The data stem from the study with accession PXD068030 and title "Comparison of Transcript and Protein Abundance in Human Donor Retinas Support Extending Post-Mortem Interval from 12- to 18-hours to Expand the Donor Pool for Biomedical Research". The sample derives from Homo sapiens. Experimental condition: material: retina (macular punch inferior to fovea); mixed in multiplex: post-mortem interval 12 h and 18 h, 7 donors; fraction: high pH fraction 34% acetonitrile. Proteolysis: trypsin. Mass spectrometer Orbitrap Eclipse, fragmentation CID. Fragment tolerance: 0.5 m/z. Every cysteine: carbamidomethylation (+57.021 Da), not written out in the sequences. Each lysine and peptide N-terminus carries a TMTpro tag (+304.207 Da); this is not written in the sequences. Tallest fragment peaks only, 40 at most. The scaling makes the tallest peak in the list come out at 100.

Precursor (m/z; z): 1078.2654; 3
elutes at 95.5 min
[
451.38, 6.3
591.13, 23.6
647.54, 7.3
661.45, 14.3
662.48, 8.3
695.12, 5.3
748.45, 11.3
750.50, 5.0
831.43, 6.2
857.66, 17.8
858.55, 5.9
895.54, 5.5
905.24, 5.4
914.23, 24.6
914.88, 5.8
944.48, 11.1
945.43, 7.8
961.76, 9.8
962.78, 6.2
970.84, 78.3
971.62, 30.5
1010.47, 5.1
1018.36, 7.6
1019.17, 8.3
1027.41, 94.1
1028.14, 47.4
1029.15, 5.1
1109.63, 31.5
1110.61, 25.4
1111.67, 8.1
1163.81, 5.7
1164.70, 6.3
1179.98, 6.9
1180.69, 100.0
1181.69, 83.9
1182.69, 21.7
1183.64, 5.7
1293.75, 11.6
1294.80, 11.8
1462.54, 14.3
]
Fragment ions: 451.38 -> y1, 661.45 -> y3, 748.45 -> y4, 895.54 -> y5, 1180.69 -> y8, 591.13 -> y8^2, 1293.75 -> y9, 647.54 -> y9^2, 1019.17 -> y15^2, 1010.47 -> b6, 1109.63 -> b7, 857.66 -> b12^2, 914.23 -> b13^2, 970.84 -> b14^2, 1027.41 -> b15^2, 961.76 -> b14-H2O^2, 1110.61 -> b7 M+1, 1181.69 -> y8 M+1, 1294.80 -> y9 M+1
ID: ESVNYLVSQQNM(ox)LLIPTSFSPLK, highly likely
Monoisotopic mass: 3231.7710 Da
Precursor error: +1.0 ppm
Share of listed intensity explained: 72%
Bonds covered: 11 of 22
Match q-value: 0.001
From protein: Protein NipSnap homolog 3A (NIPSNAP3A, Q9UFN0)
Position in protein: 225-247
Precursor neutral mass: 3231.774 Da